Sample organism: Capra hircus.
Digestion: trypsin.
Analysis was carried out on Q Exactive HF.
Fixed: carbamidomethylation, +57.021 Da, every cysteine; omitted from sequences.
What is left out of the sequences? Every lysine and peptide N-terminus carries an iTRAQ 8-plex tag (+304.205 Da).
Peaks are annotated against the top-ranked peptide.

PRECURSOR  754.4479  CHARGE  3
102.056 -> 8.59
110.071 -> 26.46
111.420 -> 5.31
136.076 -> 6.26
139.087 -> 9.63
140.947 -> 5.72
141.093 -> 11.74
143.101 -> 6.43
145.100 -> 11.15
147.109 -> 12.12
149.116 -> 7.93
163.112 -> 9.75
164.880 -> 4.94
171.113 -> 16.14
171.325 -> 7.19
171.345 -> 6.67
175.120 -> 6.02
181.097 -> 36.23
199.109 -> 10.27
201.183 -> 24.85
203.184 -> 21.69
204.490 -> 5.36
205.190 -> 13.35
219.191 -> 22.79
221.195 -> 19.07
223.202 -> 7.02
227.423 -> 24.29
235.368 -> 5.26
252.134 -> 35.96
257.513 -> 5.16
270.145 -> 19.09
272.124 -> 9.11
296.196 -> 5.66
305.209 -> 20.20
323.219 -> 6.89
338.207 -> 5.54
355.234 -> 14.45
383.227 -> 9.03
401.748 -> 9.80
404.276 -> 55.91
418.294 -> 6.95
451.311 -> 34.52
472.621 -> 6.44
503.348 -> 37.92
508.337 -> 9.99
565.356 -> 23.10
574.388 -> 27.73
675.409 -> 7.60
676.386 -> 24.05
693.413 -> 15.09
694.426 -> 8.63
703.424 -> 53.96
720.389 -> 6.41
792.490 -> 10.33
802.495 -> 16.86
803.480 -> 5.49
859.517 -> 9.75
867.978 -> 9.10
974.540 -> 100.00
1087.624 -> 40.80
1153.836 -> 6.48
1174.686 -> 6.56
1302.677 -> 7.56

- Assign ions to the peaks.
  [(974.540, "b7"), (404.276, "b1"), (703.424, "b4"), (1087.624, "b8"), (503.348, "b2"), (252.134, "int PTA-18"), (451.311, "y1"), (574.388, "b3"), (676.386, "y3-17"), (565.356, "y2"), (305.209, "tag ion"), (270.145, "int PTA"), (802.495, "b5"), (171.113, "int VA"), (693.413, "y3"), (792.490, "y4"), (859.517, "b6"), (272.124, "int VGD"), (383.227, "int IPTA"), (102.056, "immonium E"), (675.409, "y3-18"), (1174.686, "y8")]

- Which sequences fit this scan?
  VVAEVGDIPTALVQNK (99%)

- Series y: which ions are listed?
  y1, y2, y3, y4 and y8.

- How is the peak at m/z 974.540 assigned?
  Assignment for m/z 974.540: b7, i.e. the first 7 residues (VVAEVGD), charge 1+.